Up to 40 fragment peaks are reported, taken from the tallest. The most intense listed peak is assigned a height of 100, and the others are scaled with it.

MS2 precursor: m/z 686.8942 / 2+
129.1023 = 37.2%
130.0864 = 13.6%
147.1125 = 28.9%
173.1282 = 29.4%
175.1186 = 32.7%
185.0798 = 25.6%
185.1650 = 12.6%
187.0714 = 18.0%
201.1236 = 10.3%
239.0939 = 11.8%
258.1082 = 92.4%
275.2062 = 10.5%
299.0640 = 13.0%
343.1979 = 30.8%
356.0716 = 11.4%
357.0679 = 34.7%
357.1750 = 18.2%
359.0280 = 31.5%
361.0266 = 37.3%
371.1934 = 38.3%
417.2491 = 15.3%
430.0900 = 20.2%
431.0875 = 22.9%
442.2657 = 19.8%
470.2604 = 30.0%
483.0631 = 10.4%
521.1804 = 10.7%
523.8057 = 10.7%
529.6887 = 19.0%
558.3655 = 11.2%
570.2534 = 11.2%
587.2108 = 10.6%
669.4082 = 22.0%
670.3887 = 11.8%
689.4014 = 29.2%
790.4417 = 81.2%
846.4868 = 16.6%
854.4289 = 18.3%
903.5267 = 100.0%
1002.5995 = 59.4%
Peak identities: 147.1125 [y(1)], 417.2491 [y(5)], 689.4014 [y(8)], 790.4417 [y(9)], 903.5267 [y(10)], 1002.5995 [y(11)], 187.0714 [b(2)], 258.1082 [b(3)], 371.1934 [b(4)], 470.2604 [b(5)], 129.1023 [y(1)-18], 130.0864 [y(1)-17], 343.1979 [y(4)-17], 442.2657 [a(5)]
Interpretation: GEAIVITSGKGGVGK (0.99)
Chemical formula: C59H105N17O20
Mass error: +1.2 ppm
Explained intensity: 56%
Bond coverage: 8 of 14
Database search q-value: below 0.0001
From protein: Septum site-determining protein MinD (BATR1942_11760, A0ABN3ZBF1)
Residues: 2-16
Observed mass: 1371.774 Da

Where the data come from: The sample material stems from Bacillus atrophaeus ATCC 9372. Digestion: trypsin. Acquisition instrument: Q Exactive HF.